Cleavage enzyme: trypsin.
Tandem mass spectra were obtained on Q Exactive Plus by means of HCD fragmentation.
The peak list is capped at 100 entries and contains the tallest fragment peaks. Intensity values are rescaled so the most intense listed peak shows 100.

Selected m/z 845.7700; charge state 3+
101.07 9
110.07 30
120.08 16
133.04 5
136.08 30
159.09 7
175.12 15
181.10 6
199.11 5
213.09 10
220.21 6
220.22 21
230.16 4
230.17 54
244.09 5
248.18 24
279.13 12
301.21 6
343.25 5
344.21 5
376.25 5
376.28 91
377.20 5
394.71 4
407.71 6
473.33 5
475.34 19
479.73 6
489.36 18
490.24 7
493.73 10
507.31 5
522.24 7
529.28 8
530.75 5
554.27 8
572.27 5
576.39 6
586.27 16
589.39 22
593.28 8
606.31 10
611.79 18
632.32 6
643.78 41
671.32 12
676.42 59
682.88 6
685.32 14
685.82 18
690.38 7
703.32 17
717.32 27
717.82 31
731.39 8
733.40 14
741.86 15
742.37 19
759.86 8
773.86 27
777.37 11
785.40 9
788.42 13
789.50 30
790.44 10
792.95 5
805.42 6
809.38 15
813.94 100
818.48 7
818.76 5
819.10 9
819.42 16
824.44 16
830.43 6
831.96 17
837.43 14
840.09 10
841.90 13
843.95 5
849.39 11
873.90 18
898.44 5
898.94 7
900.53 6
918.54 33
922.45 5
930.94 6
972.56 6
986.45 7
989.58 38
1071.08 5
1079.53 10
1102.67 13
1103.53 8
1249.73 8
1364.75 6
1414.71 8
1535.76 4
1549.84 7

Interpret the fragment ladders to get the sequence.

Charge 3+ and m/z 845.7700 put the neutral mass of the precursor at 2534.288 Da.

y series, C-terminal residue first, counted from water plus a proton (19.018):
y1 376.28: +357.26 = K(+229.16)
y2 475.34: +99.06 = V
y3 589.39: +114.05 = N
y4 676.42: +87.03 = S
y5 789.50: +113.08 = L/I
y6 918.54: +129.04 = E
y7 989.58: +71.04 = A
y8 1102.67: +113.09 = L/I
y9 1249.73: +147.06 = F
y10 1364.75: +115.02 = D
y12 1549.84: +185.09 = perhaps A + N, or G + Q (order unknown)
Beyond the last y ion, up to the whole peptide (MH+): 985.46 = a stretch that the mass alone does not identify

b ions, from the N-terminus, starting at a proton (1.007):
b1 377.20: +376.19 = M(+15.99) with the terminal +229.16
b3 593.28: +216.08 = perhaps D + T, or E + S (order unknown)
b5 849.39: +256.11 = possibly Q + Q
b6 986.45: +137.06 = H

Result: (tmt)-M(ox){216.08}{256.11}H{185.09}DFLAELSNVK(tmt), incomplete where a mass is shown. Any L could be I.

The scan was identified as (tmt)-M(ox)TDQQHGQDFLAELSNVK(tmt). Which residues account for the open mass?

Gap 216.08 -> TD (216.075)
Gap 256.11 -> QQ (256.117)
Gap 185.09 -> GQ (185.080)
Total: 2534.284 Da calculated, 2534.288 Da from the precursor.

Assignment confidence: 0.99
Ions assigned:
| m/z | ion |
|---|---|
| 376.28 | y1 |
| 475.34 | y2 |
| 589.39 | y3 |
| 676.42 | y4 |
| 789.50 | y5 |
| 918.54 | y6 |
| 989.58 | y7 |
| 1102.67 | y8 |
| 1249.73 | y9 |
| 1364.75 | y10 |
| 682.88 | y10(2+) |
| 1549.84 | y12 |
| 843.95 | y13(2+) |
| 377.20 | b1 |
| 593.28 | b3 |
| 849.39 | b5 |
| 986.45 | b6 |
| 493.73 | b6(2+) |
| 522.24 | b7(2+) |
| 586.27 | b8(2+) |
| 643.78 | b9(2+) |
| 717.32 | b10(2+) |
| 773.86 | b11(2+) |
| 809.38 | b12(2+) |
| 873.90 | b13(2+) |
| 900.53 | y6-H2O |
| 972.56 | y7-NH3 |
| 529.28 | b3-CH4SO |
| 703.32 | b4-H2O |
| 785.40 | b5-CH4SO |
| 922.45 | b6-CH4SO |
| 840.09 | precursor-NH3(3+) |
| 244.09 | internal-DQ |
| 101.07 | immonium Q |
| 110.07 | immonium H |
| 120.08 | immonium F |
| 230.17 | intact tag |
| 717.82 | b10(2+) 13C |